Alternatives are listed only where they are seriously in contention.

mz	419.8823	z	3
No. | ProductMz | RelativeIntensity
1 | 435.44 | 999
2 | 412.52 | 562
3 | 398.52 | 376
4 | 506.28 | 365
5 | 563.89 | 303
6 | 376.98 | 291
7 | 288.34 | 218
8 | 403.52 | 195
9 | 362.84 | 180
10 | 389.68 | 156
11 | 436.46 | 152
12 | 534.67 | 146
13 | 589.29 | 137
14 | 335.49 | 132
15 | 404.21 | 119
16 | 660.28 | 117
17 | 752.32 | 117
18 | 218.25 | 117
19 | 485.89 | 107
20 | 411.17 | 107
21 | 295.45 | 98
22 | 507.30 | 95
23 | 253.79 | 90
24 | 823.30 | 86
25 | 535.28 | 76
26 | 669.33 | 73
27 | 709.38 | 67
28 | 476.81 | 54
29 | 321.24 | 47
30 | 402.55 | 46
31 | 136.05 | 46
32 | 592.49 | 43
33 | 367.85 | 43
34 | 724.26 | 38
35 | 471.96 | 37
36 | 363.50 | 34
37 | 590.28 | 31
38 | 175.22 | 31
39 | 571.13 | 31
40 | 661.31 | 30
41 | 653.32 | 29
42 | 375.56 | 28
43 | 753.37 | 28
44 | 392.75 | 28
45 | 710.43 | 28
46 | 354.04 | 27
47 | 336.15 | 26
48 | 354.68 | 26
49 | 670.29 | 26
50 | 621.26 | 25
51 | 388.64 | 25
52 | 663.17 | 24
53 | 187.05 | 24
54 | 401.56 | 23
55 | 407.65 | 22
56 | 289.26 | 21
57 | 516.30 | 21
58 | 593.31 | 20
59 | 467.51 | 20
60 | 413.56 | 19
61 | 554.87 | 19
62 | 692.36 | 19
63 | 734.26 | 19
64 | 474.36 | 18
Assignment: MKDVDYAFLR, firm
Modified residues: none; Molecular formula: C57H88N14O16S; Monoisotopic mass: 1256.6223 Da; Precursor error: +2.2 ppm; Explained intensity: 63%; Bond coverage: 7 of 9; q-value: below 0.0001; Protein: transketolase (BEMITA_LOCUS270, A0A9N9ZYM0); Species: Bemisia tabaci; Neutral mass: 1256.625 Da; Order not shown by the fragments: K2-V4
Fragment annotation: y3 = 435.44, b7++ = 412.52, y4 = 506.28, y9++ = 563.89, b6++ = 376.98, y2 = 288.34, y3 M+1 = 436.46, b5 = 589.29, y5++ = 335.49, b6 = 752.32, y3++ = 218.25, b8++ = 485.89, b5++ = 295.45, y4 M+1 = 507.30, y4++ = 253.79, b7 = 823.30, y5 = 669.33, Imm-Y = 136.05, b5 M+1 = 590.28, y1 = 175.22, b6 M+1 = 753.37, y6++ = 392.75, y5 M+1 = 670.29

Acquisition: organism=Bemisia tabaci. Sample conditions: material: whole adult insects; medium: cotton seedlings. enzyme=trypsin. Instrument used: LTQ Orbitrap Velos. Low-resolution MS/MS; allow 0.5 m/z on fragment masses.